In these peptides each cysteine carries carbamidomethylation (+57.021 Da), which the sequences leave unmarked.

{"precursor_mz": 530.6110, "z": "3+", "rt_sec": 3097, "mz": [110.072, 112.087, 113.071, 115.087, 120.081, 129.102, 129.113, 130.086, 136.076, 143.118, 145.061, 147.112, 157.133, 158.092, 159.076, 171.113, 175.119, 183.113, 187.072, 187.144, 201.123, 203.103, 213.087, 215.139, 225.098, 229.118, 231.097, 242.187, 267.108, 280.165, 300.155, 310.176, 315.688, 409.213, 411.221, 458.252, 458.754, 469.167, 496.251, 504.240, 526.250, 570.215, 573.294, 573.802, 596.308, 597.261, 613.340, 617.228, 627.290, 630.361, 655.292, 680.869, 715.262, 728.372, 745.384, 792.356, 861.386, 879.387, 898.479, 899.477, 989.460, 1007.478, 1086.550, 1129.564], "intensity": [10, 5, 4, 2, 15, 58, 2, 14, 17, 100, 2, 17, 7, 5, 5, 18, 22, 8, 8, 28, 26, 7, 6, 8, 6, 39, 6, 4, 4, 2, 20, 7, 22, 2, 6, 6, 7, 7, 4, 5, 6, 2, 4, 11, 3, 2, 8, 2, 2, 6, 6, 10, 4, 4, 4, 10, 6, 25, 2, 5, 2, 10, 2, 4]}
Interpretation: GILDALKSHEDTYK (0.99)
Monoisotopic mass: 1588.8097 Da; Observed mass: 1588.811 Da; Order taken from the database: G1-I2, L3-D4, A5-L6
What each peak is:
143.118 → a2
129.102 → y1-H2O
879.387 → y7
300.155 → internal-LDA
171.113 → b2
147.112 → y1
136.076 → imm. Y
130.086 → y1-NH3
792.356 → y6
1007.478 → y8
110.072 → imm. H
469.167 → internal-SHED
310.176 → y2
526.250 → y4
411.221 → y3
655.292 → y5
504.240 → y8^2
596.308 → y10^2
989.460 → y8-H2O

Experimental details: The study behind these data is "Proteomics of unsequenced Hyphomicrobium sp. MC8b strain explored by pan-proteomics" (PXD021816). Organism of origin: Hyphomicrobium sp. MC8b. The sample: strain: MC8b; material: cells; medium: mineral minimal medium; time: exponential phase; genome: PRJEB40967. The digesting enzyme was trypsin. The peptides were measured on Q Exactive HF.